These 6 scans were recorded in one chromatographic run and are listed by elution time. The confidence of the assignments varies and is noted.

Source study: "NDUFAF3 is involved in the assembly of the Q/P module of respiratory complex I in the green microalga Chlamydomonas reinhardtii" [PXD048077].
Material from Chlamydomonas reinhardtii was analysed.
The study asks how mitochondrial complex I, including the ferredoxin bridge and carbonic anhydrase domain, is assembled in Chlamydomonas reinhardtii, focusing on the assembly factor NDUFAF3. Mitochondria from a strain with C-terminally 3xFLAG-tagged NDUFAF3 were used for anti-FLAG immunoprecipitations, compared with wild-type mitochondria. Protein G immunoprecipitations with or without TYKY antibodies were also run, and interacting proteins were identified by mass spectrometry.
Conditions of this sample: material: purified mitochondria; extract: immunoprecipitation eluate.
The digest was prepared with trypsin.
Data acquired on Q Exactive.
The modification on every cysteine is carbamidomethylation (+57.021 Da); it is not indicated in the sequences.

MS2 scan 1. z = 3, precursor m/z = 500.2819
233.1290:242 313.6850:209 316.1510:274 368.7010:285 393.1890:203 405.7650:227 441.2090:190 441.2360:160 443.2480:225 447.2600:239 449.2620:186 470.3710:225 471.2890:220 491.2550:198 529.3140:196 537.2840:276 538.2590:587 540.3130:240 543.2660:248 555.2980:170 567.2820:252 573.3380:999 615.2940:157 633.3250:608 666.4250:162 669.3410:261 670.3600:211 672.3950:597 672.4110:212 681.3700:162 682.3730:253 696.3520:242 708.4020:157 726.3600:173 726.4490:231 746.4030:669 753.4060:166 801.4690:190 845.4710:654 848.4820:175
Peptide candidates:
  TKNNPVVLGESGVGK (80%)
Neutral mass: 1497.824 Da
What each peak is: b7-17(2+) at 368.70; b4-17 at 441.21; y5 at 447.26; b5-18 at 537.28; b5-17 at 538.26; b5 at 555.30; y7 at 633.33; y8 at 746.40; y9 at 845.47; b8-18 at 848.48

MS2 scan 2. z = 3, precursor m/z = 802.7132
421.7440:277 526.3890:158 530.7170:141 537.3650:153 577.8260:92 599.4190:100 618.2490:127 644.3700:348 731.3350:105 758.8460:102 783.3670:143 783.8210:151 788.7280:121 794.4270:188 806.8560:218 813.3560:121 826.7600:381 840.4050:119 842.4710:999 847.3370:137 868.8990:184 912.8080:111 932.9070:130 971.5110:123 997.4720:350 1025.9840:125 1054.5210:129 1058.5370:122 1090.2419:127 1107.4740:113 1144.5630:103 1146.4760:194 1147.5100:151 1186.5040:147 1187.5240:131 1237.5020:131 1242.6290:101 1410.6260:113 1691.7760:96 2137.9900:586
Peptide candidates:
  VM(ox)YNHGEAGMEISEPTPTALSR (80%)
  VMYNHGEAGM(ox)EISEPTPTALSR (10%)
These differ only in where the modification sits.
Neutral mass: 2405.118 Da
What each peak is (top candidate): b11(2+) at 618.25; y6 at 644.37; y8 at 842.47; b7 at 847.34; y9 at 971.51; y10 at 1058.54

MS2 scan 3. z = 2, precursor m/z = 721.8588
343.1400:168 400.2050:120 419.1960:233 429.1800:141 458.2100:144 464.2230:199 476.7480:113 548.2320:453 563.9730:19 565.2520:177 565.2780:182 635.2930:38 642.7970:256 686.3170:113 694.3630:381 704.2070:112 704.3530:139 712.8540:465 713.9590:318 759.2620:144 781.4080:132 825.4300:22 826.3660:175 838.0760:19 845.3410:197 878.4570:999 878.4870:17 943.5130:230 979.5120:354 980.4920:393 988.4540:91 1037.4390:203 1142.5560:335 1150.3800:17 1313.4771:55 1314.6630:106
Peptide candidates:
  QATYTPSAGFPFR (99%)
Mods: none
Bonds covered: 6 of 12
Neutral mass: 1441.703 Da
Stretches of unproven order: A2-T3, A8-R13
What each peak is: b4 at 464.22; b5-17 at 548.23; b5 at 565.25; y6 at 694.36; parent-18(2+) at 712.85; y7 at 781.41; y8 at 878.46; y9 at 979.51; y10 at 1142.56; y12 at 1314.66

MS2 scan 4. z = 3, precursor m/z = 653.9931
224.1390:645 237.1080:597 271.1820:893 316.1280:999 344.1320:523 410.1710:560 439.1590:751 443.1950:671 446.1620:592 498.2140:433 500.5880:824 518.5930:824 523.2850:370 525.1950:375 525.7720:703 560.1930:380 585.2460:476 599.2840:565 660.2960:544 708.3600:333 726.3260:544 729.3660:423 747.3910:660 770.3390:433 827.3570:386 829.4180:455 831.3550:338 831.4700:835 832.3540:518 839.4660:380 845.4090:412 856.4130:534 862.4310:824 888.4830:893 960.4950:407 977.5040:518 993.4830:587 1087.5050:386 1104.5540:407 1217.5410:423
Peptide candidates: no reliable match
Neutral mass: 1958.957 Da

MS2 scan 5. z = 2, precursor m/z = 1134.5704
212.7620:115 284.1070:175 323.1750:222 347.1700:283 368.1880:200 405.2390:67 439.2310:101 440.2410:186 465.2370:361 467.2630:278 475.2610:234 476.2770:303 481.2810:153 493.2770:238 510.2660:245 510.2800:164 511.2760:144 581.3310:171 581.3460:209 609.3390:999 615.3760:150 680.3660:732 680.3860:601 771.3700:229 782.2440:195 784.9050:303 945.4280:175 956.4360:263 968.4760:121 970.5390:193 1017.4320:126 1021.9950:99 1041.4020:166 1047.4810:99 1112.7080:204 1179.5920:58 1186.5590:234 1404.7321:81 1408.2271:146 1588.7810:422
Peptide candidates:
  AGPAAAAVAPSPEGEDAFLAAAWK (90%)
Mods: none
Bonds covered: 7 of 23
Neutral mass: 2267.126 Da
Stretches of unproven order: A1-P3, P10-A20, A21-K24
What each peak is: b5 at 368.19; b6 at 439.23; y4 at 475.26; b7 at 510.27; b8 at 609.34; b9 at 680.37; y21(2+) at 1022.00; y15 at 1588.78

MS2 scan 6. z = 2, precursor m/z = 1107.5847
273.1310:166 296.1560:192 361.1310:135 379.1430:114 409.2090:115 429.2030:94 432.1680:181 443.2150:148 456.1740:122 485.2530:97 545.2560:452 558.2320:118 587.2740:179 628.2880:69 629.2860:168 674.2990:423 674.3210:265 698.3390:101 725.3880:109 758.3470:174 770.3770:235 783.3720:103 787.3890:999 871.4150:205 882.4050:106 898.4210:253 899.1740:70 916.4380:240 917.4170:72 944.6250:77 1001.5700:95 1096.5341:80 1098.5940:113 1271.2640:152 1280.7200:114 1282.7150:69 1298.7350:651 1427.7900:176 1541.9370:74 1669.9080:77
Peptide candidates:
  SSADAIEIEPSINEALLAATAK (90%)
Mods: none
Bonds covered: 7 of 21
Neutral mass: 2213.155 Da
Stretches of unproven order: S1-D4, P10-I12, N13-K22
What each peak is: b4 at 361.13; int DAIE at 429.20; b5 at 432.17; b6 at 545.26; b7 at 674.30; b8 at 787.39; b9-18 at 898.42; b9 at 916.44; y10 at 1001.57; parent-18(2+) at 1098.59; y13-18 at 1280.72; y13 at 1298.74; y14 at 1427.79; y16 at 1669.91